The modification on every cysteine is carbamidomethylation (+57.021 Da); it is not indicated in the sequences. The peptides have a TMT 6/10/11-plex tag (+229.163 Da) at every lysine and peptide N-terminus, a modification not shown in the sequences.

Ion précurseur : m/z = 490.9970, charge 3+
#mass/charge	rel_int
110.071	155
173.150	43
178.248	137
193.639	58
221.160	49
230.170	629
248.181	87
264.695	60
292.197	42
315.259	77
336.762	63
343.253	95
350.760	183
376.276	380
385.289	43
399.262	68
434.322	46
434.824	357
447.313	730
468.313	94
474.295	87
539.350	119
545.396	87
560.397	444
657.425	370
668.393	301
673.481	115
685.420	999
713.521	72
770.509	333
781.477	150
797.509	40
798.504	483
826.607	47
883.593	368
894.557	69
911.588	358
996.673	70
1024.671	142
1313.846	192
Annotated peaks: 193.639 b1^2+, 230.170 whole tag, 376.276 y1, 447.313 y2, 468.313 b2-17, 539.350 b3-17, 560.397 y3, 657.425 a4, 668.393 b4-17, 673.481 y4, 685.420 b4, 770.509 a5, 781.477 b5-17, 798.504 b5, 883.593 a6, 894.557 b6-17, 911.588 b6, 996.673 a7, 1024.671 b7
Plausible peptides: {"RVAELLLAK": "high, 99%"}
Mods: only the fixed ones | Chemical formula: C62[13C]8H125N15[15N]2O16 | Theoretical neutral mass: 1469.9699 Da | Matched intensity: 75% | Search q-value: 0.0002 | Source protein: Queuosine 5'-phosphate N-glycosylase/hydrolase (QNG1, Q5T6V5) | Position in protein: 30-38 | Observed mass: 1469.969 Da

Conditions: Sample species: Homo sapiens. The enzyme used for digestion was trypsin. Tandem mass spectra were obtained on Q Exactive.